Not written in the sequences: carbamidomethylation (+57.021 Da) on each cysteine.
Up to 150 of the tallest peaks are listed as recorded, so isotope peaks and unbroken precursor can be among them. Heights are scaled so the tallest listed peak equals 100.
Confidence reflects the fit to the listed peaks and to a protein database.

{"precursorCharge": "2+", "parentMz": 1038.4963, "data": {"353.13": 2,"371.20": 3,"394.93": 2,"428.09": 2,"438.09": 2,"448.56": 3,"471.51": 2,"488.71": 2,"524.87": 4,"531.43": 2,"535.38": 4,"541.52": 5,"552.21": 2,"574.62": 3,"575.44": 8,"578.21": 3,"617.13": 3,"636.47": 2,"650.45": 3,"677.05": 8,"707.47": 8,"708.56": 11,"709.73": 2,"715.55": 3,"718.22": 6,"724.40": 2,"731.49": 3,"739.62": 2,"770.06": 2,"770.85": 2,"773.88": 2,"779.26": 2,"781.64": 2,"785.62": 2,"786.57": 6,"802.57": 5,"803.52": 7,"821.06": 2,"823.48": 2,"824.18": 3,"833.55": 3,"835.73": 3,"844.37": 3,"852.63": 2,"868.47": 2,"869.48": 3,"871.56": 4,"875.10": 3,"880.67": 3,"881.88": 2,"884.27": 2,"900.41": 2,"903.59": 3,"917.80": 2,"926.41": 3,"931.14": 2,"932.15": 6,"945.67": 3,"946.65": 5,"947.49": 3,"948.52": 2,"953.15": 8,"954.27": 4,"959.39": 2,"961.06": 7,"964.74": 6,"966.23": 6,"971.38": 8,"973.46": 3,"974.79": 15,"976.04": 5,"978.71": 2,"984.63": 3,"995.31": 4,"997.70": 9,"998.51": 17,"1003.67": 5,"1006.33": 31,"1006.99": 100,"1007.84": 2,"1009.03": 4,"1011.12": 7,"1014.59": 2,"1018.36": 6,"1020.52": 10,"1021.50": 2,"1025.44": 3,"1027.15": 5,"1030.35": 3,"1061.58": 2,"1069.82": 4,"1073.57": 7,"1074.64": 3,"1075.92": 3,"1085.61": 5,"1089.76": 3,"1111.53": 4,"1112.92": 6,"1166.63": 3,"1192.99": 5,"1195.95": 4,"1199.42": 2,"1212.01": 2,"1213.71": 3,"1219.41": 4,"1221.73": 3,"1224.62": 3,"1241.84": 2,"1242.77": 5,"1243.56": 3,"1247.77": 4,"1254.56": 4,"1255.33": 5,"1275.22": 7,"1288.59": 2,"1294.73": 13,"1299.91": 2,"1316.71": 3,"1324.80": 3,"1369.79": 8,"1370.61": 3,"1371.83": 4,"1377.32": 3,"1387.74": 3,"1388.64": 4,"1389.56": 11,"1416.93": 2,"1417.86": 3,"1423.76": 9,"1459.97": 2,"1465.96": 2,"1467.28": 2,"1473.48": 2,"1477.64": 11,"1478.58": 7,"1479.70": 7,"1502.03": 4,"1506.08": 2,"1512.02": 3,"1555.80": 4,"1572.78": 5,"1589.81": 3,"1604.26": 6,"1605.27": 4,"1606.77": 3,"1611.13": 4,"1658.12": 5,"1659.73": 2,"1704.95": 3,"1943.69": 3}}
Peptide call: none found
Neutral mass: 2074.978 Da

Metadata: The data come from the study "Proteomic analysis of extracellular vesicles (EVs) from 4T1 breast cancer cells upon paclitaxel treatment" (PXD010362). Sample source (organism): Mus musculus. Sample conditions: strain: 4T1; material: extracellular vesicles; treatment: vehicle (cremophor); time: 72 h; medium: EV-depleted medium with 5% FBS. MS/MS acquired on LTQ Orbitrap Elite. MS2 resolution: low (0.5 m/z tolerance).